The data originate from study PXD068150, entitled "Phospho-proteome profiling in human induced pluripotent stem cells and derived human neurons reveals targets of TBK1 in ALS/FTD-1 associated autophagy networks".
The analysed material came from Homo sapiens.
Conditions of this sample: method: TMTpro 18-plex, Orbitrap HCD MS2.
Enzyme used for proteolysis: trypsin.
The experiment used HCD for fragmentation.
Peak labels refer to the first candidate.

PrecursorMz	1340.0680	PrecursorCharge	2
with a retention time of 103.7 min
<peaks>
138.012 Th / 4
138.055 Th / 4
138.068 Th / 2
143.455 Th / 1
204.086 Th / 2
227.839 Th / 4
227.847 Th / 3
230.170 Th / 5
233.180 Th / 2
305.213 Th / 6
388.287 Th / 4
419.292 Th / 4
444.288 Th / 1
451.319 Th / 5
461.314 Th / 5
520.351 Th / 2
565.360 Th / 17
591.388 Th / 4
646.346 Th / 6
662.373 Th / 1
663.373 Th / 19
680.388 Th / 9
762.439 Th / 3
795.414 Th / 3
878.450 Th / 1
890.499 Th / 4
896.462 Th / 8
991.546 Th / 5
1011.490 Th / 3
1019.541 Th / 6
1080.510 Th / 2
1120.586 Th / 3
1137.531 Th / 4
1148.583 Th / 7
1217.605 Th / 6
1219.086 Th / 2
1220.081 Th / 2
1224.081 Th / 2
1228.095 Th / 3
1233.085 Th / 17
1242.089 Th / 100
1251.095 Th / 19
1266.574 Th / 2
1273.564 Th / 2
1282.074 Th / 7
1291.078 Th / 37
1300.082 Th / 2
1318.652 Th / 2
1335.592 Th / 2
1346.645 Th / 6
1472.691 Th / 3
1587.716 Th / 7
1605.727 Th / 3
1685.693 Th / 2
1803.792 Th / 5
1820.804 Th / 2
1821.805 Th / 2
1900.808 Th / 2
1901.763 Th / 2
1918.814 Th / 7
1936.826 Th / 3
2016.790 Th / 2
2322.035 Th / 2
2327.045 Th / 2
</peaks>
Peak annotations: 451.319 y1+, 565.360 y2+, 680.388 y3+, 795.414 y4+, 896.462 y5+, 1011.490 y6+, 461.314 b1+, 663.373 b3+, 762.439 b4+, 890.499 b5+, 1019.541 b6+, 1148.583 b7+, 662.373 y3-H2O+, 878.450 y5-H2O+, 1080.510 y7-H3PO4+, 1137.531 y8-H3PO4+, 1266.574 y9-H3PO4+, 646.346 b3-NH3+, 1217.605 b8-H3PO4+, 1346.645 b9-H3PO4+, 1685.693 b12-H3PO4+, 1901.763 b14-H3PO4+, 520.351 a2+, 991.546 a6+, 1120.586 a7+, 1291.078 precursor-H3PO4++, 305.213 whole tag
Proposed peptide: [TMTpro]-RSDVQEES[Phospho]EGS[Phospho]DTDDNK[TMTpro] - 98%
Modified residues: a TMTpro tag on the N-terminus, phosphorylation on S8, phosphorylation on S11 and a TMTpro tag on K17; Chemical formula: C88[13C]14H167N25[15N]4O50P2; Precursor mass error: -1.1 ppm; Explained intensity: 42%; Bond coverage: 12 of 16; From protein: Tyrosine-protein kinase BAZ1B (BAZ1B, Q9UIG0); Position in protein: 698-714; Neutral mass: 2678.121 Da